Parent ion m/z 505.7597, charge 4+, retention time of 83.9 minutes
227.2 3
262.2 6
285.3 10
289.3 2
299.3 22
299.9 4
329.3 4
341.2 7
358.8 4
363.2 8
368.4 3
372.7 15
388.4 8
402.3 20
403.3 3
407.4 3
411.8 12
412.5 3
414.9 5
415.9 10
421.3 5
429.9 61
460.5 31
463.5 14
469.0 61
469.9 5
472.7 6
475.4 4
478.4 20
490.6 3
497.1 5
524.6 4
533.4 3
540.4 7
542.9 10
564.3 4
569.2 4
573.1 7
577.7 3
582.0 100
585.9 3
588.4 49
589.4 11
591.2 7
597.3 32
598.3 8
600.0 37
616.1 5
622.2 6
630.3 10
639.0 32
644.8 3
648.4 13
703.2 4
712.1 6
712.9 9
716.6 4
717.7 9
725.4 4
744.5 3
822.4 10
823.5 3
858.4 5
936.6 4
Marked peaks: 289.3 (y2) | 402.3 (y3) | 588.4 (y4) | 725.4 (y5) | 822.4 (y6) | 411.8 (y6^2) | 936.6 (y7) | 469.0 (y7^2) | 533.4 (y8^2) | 582.0 (y9^2) | 639.0 (y10^2) | 329.3 (b1) | 597.3 (b3) | 299.3 (b3^2) | 744.5 (b4) | 372.7 (b4^2) | 858.4 (b5) | 429.9 (b5^2) | 542.9 (b7^2) | 600.0 (b8^2) | 648.4 (b9^2) | 460.5 (b2 or y7-NH3^2) | 478.4 (b6^2 or b10^3) | 630.3 (y10-NH3^2 or y10-H2O^2) | 403.3 (y3 13C) | 589.4 (y4 13C) | 598.3 (b3 13C) | 823.5 (y6 13C)
Peptide matches:
1. [TMT6plex]-VMHFNPENPHWLNR, very high
Mods: a TMT 6/10/11-plex tag on the N-terminus
Error: -0.2 ppm
Share of listed intensity explained: 75%
Backbone bonds with an ion: 11 of 13
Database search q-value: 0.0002
Protein: transketolase (PAPYR_458, A0ABQ8UYJ8)
Position in protein: 218-231
Observed mass: 2019.010 Da

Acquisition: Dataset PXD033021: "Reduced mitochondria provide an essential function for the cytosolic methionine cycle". This sample is of Paratrimastix pyriformis origin. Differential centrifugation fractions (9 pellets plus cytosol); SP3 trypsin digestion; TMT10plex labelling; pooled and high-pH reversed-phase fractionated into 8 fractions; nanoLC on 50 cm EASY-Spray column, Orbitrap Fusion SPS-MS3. The sample: material: cells; tmt channels: differential centrifugation subcellular fractions (LOPIT). Protease: trypsin. Measured on Orbitrap Fusion (CID). The fragment scans are low resolution (about ±0.5 m/z).